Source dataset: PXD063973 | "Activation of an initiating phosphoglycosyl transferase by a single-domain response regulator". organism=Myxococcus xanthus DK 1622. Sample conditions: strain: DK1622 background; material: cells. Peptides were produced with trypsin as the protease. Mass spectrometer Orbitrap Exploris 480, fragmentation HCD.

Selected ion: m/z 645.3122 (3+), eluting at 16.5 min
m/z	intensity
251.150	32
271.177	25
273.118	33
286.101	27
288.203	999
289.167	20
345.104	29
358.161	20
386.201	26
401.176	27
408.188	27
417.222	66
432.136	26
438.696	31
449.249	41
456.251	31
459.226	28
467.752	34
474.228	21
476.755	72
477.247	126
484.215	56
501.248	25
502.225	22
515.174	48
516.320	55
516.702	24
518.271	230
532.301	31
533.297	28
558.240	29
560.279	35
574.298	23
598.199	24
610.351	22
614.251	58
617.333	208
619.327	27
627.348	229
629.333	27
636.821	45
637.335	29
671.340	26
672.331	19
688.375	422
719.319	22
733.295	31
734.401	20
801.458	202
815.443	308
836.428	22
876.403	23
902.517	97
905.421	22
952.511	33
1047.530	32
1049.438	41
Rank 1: NDDSTVTGNQTLAVTQNR
Confidence: firm
Theoretical neutral mass: 1932.9137 Da; Precursor mass error: +0.5 ppm; Explained intensity: 36%; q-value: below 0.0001; Source protein: Rhs element Vgr family protein (MXAN_4800, Q1D312); Species: Myxococcus xanthus; Stretches of unproven order: N1-D3, T5-T7, G8-Q10, N17-R18
Annotated peaks:
y2+	289.167
y3+	417.222
y4+	518.271
y5+	617.333
y6+	688.375
y7+	801.458
y8+	902.517
b3+	345.104
b4+	432.136
b7+	733.295
y4-NH3+	501.248
y6-NH3+	671.340
b5-H2O+	515.174
b6-H2O+	614.251
internal TGN	273.118
internal TGNQ	401.176